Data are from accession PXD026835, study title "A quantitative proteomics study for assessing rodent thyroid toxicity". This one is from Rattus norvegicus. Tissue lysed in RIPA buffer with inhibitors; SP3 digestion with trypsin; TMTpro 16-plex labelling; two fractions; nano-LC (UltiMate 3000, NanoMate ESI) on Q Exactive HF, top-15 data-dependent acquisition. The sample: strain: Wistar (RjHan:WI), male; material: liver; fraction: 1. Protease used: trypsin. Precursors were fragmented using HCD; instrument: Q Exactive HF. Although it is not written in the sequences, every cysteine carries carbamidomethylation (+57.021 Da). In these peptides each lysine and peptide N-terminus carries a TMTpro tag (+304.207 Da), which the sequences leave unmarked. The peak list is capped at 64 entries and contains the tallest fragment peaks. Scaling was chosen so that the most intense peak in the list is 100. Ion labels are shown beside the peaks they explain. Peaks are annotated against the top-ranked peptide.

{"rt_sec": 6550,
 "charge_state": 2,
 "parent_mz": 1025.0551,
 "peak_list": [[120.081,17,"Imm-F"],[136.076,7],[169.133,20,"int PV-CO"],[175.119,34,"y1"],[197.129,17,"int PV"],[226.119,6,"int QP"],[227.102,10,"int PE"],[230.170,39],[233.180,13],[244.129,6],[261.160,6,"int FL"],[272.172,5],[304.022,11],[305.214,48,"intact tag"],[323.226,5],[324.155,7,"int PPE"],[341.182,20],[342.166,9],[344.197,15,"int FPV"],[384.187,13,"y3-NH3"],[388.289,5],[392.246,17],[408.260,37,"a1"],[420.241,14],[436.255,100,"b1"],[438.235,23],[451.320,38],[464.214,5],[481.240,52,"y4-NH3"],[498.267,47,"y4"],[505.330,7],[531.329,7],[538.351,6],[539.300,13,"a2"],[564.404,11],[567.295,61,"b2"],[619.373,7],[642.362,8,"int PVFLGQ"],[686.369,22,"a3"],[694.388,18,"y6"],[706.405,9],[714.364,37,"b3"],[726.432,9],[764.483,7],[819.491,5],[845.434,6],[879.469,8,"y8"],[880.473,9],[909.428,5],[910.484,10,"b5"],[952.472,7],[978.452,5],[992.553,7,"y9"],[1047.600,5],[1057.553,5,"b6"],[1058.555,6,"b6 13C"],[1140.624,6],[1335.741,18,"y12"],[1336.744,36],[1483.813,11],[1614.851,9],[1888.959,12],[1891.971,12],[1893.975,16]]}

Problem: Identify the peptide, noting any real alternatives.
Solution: MMFPVFLGQPVPPER - near certain

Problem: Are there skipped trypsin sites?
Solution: Missed sites: 0.

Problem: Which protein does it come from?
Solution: glutathione transferase (Gstt3, A0A8I6GKZ0), residues 175 to 189.

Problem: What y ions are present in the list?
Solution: y1, y4, y6, y8, y9 and y12.

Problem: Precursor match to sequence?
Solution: m/z calculated: 1025.0529. Resulting error: +2.2 ppm.